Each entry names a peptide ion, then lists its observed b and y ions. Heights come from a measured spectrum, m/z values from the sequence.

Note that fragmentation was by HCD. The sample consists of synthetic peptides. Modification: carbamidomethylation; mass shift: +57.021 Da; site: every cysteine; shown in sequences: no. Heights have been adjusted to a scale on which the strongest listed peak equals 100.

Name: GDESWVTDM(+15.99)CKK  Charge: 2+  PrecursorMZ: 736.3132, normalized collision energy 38
147.113 16 y1
173.056 95 b2
275.208 28 y2
302.098 36 b3
389.130 27 b4
399.678 3 y6^2
435.238 43 y3
449.212 5 y7^2
542.252 5 y8^2
575.210 7 b5
582.274 46 y4
585.768 8 y9^2
697.301 31 y5
798.348 100 y6
897.417 73 y7
1083.496 16 y8
1170.528 5 y9

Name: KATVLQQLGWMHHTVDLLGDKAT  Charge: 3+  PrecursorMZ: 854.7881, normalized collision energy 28
120.066 17 y1
191.103 9 y2
200.139 29 b2
301.187 11 b3
319.198 26 y3
400.255 26 b4
434.225 9 y4
491.246 31 y5
513.340 20 b5
585.312 17 y11^2
604.330 14 y6
653.841 14 y12^2
697.374 23 b12^2
717.414 23 y7
719.361 6 y13^2
765.904 26 b13^2
769.457 9 b7
816.427 20 b14^2
832.441 11 y8
840.912 17 y15^2
865.962 20 b15^2
882.541 14 b8
897.454 20 y16^2
923.475 69 b16^2
939.562 11 b9
961.483 23 y17^2
980.017 46 b17^2
1025.512 9 y18^2
1032.557 20 y10
1036.559 66 b18^2
1065.070 29 b19^2
1082.054 31 y19^2
1122.583 100 b20^2
1131.589 20 y20^2
1169.616 17 y11
1182.112 31 y21^2
1217.631 26 y22^2
1256.682 17 b11
1393.741 11 b12

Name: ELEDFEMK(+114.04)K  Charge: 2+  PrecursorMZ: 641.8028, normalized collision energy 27
147.113 20 y1
243.134 35 b2
372.177 3 b3
389.251 28 y2
398.705 2 y5^2
456.218 3 y6^2
487.203 5 b4
520.291 50 y3
520.740 11 y7^2
577.282 12 y8^2
634.272 3 b5
649.334 63 y4
763.314 4 b6
796.402 60 y5
894.355 8 b7
911.429 98 y6
1040.472 100 y7
1136.493 3 b8
1153.556 2 y8

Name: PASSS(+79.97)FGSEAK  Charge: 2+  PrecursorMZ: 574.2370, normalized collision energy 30
147.113 38 y1
169.097 100 b2
218.150 43 y2
256.129 45 b3
343.161 16 b4
347.193 6 y3
434.225 6 y4
491.246 24 y5
638.314 42 y6
805.313 10 y7
892.345 7 y8
930.324 6 b9
979.377 66 y9
1050.414 45 y10

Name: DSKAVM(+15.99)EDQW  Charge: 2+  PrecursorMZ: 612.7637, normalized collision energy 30
203.066 8 b2
205.097 100 y1
324.655 5 b6^2
331.161 8 b3
333.156 12 y2
389.176 2 b7^2
402.198 27 b4
446.689 17 b8^2
448.183 4 y3
501.267 49 b5
648.302 24 b6
724.261 6 y5
777.345 20 b7
892.372 43 b8
1020.430 33 b9
1022.461 3 y8

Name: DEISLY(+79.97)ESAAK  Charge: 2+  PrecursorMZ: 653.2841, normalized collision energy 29
147.113 5 y1
218.150 3 y2
245.077 67 b2
289.187 1 y3
358.161 7 b3
376.219 5 y4
431.191 3 y7^2
445.193 4 b4
474.707 7 y8^2
505.262 6 y5
531.249 14 y9^2
748.291 24 y6
861.375 22 y7
948.407 100 y8
1061.491 14 y9

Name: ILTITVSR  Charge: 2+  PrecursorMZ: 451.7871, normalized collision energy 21
227.175 41 b2
262.151 2 y2
328.223 9 b3
338.703 5 y6^2
361.219 4 y3
395.245 2 y7^2
462.267 24 y4
575.351 15 y5
676.399 100 y6
789.483 9 y7

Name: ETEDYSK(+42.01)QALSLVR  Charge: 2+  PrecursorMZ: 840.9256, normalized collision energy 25
175.119 34 y1
231.098 9 b2
274.187 25 y2
360.140 5 b3
387.271 29 y3
474.303 100 y4
475.167 17 b4
478.798 4 y8^2
522.314 5 y9^2
587.388 44 y5
603.846 10 y10^2
638.230 12 b5
658.425 65 y6
661.359 3 y11^2
725.262 5 b6
725.880 7 y12^2
776.404 4 y13^2
786.483 77 y7
895.368 6 b7
956.589 42 y8
1023.427 6 b8
1043.621 93 y9
1094.464 9 b9
1206.684 26 y10
1207.548 6 b10
1294.580 2 b11
1321.711 25 y11
1450.754 8 y12
1506.732 2 b13

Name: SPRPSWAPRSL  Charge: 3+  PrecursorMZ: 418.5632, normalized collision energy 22
132.102 1 y1
236.648 17 y4^2
263.143 1 b5^2
272.166 6 y5^2
341.193 2 b3
356.182 15 b6^2
365.206 1 y6^2
391.701 18 b7^2
472.288 100 y4
525.278 10 b5
535.299 4 y9^2
543.325 20 y5
583.825 8 y10^2
711.357 26 b6
729.404 1 y6
782.394 8 b7